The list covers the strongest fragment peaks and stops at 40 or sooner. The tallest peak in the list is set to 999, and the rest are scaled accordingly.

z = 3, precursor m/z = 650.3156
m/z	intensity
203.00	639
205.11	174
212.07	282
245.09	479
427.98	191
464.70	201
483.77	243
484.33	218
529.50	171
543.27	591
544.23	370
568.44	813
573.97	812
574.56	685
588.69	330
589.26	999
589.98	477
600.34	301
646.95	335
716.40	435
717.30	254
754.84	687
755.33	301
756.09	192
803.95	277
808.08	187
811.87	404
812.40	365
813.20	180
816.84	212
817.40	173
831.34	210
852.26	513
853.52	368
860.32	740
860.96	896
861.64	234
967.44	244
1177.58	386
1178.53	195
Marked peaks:
m/z 589.26: y11++
m/z 573.97: y16+++
m/z 860.32: y16++
m/z 754.84: y14++
m/z 203.00: a2
m/z 852.26: y8 or b8-H2O
m/z 811.87: y15++
m/z 755.33: b7-H2O
m/z 600.34: y6
m/z 483.77: y9++
m/z 831.34: b16++
m/z 529.50: y5
Top hit: TEPNSEDPLNHDAAAVLR 0.99
Chemical formula: C81H129N25O31 | Mass error: -1.9 ppm | Explained intensity: 38% | Bond coverage: 8 of 17 | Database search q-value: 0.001 | Protein: NEDD8-conjugating enzyme Ubc12 (RCE1, Q9SDY5) | Residues: 139-156 | Taxon: Arabidopsis thaliana | Neutral mass: 1947.925 Da | Order not shown by the fragments: T1-E2, S5-D7, P8-L9, N10-D12, A14-V16, L17-R18

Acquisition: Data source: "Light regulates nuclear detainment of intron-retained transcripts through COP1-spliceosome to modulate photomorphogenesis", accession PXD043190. Sample: Arabidopsis thaliana. Experimental condition: genotype: DCS5 overexpression (YFP tag); treatment: immunoprecipitation bait DCS5 (YFP tag). Digestion of the proteins employed trypsin. How were the spectra acquired? On Orbitrap Fusion, using HCD. The fragment scans are low resolution (about ±0.5 m/z).